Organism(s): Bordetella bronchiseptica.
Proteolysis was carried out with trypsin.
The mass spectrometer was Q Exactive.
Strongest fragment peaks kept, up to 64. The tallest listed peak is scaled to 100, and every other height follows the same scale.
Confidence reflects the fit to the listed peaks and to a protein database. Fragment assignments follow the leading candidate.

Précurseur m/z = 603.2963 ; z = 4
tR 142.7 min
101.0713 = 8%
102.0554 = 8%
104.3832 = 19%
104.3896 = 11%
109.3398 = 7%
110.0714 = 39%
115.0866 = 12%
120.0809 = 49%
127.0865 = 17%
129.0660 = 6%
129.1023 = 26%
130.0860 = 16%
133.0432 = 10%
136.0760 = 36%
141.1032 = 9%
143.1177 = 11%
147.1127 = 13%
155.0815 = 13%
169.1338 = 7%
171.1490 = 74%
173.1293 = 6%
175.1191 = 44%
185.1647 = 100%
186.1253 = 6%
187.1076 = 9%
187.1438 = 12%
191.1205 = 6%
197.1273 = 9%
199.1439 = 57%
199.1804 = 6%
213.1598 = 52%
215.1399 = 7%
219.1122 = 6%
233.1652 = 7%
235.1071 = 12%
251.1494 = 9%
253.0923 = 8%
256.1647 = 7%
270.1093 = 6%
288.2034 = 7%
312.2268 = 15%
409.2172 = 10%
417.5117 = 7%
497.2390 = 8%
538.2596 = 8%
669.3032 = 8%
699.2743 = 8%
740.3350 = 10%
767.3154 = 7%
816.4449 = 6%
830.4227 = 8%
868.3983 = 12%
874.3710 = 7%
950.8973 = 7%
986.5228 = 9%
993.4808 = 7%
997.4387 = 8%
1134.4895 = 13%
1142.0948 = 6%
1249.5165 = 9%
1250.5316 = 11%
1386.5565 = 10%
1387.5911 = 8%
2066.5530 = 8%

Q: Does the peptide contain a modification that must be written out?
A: Yes. Present: carbamidomethylation on C8.

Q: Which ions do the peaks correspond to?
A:
- y1, 175.1191
- y3, 409.2172
- y4, 538.2596
- y5, 669.3032
- y6, 740.3350
- y7, 868.3983
- y8, 997.4387
- y9, 1134.4895
- y10, 1249.5165
- y16^2, 950.8973
- b2, 213.1598
- b3, 312.2268
- a2, 185.1647
- int. VVG, 256.1647
- Imm-Q, 101.0713
- Imm-E, 102.0554
- Imm-H, 110.0714
- Imm-C(cam), 133.0432
- Imm-Y, 136.0760

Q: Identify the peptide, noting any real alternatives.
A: LVVVVGPC(cam)SIHDHEQAMEYAR [99%]

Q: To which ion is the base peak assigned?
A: What appears at m/z 185.1647 is a2, namely the first 2 residues (LV), charge 1+, minus CO.

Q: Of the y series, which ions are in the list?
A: y1, y3, y4, y5, y6, y7, y8, y9, y10 and y16.